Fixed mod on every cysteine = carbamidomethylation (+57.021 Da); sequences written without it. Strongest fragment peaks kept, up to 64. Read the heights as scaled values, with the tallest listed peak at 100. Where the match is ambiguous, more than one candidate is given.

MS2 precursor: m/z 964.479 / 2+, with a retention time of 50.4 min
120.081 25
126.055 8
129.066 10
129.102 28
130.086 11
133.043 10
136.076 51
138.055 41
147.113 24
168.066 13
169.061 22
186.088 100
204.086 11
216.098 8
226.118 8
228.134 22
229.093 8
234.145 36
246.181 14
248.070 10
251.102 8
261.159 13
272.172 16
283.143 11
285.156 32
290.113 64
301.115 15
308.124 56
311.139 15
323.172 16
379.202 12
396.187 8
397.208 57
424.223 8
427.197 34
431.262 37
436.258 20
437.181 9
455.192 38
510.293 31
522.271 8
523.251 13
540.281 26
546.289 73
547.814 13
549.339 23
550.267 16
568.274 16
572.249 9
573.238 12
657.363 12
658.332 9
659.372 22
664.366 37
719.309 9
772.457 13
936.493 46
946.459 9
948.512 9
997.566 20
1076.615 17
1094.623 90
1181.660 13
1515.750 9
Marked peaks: 147.11 y1, 246.18 y2, 431.26 y4, 546.29 y5, 659.37 y6, 772.46 y7, 997.57 y9, 1094.62 y10, 547.81 y10^2, 1181.66 y11, 1515.75 y14, 186.09 b2, 285.16 b3, 129.10 y1-H2O, 130.09 y1-NH3, 169.06 b2-NH3, 396.19 b4-NH3, 301.12 int(N(+0.98)GQ), 323.17 int(PPQ), 436.26 int(PPQL), 549.34 int(PPQLL), 664.37 int(PPQLLN(+0.98)), 133.04 Imm-C(cam)
Hits:
  GQVQSCSSPPQLLN(+0.98)GQVK: 99%
Chemical formula: C80H134N24O29S
Bond coverage: 12 of 17
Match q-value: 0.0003

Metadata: Protease for the digest: trypsin. Acquired on Q Exactive.